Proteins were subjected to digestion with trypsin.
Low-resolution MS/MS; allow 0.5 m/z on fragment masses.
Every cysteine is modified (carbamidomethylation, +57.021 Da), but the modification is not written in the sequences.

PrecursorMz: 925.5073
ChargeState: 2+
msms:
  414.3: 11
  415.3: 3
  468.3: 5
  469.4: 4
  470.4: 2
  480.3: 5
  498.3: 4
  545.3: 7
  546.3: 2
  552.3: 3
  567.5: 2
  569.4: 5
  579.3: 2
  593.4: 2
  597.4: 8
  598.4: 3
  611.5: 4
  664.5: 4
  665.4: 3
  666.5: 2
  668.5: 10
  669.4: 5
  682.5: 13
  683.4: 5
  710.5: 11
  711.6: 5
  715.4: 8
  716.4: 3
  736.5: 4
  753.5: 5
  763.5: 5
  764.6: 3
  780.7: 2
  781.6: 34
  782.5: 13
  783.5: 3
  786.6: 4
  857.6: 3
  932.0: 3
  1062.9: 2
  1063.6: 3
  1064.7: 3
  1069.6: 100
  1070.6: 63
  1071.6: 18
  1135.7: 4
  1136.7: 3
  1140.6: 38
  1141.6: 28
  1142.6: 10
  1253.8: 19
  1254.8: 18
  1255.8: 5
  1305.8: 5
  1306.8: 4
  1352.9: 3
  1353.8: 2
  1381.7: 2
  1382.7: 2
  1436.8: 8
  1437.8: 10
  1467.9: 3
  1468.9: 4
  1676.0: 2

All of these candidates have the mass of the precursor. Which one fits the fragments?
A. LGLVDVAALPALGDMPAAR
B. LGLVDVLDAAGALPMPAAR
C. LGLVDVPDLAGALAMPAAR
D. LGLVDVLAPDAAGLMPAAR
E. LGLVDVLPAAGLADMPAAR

D, i.e. LGLVDVLAPDAAGLMPAAR. Matched b and y fragment ions: 12 for A, 13 for B, 13 for C, 20 for D and 13 for E.

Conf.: near certain, 99%
Fragment assignments:
* 414.3 = y(4)
* 415.3 = y(4)+i
* 480.3 = b(5)-H2O
* 498.3 = b(5)
* 545.3 = y(5)
* 546.3 = y(5)+i
* 569.4 = a(6)
* 597.4 = b(6)
* 598.4 = b(6)+i
* 682.5 = a(7)
* 710.5 = b(7)
* 711.6 = b(7)+i
* 715.4 = y(7)
* 716.4 = y(7)+i
* 753.5 = a(8)
* 763.5 = b(8)-H2O
* 781.6 = b(8)
* 782.5 = b(8)+i
* 786.6 = y(8)
* 857.6 = y(9)
* 1064.7 = b(11)
* 1069.6 = y(11)
* 1070.6 = y(11)+i
* 1135.7 = b(12)
* 1136.7 = b(12)+i
* 1140.6 = y(12)
* 1141.6 = y(12)+i
* 1253.8 = y(13)
* 1254.8 = y(13)+i
* 1305.8 = b(14)
* 1306.8 = b(14)+i
* 1352.9 = y(14)
* 1353.8 = y(14)+i
* 1436.8 = b(15)
* 1467.9 = y(15)
* 1676.0 = b(18)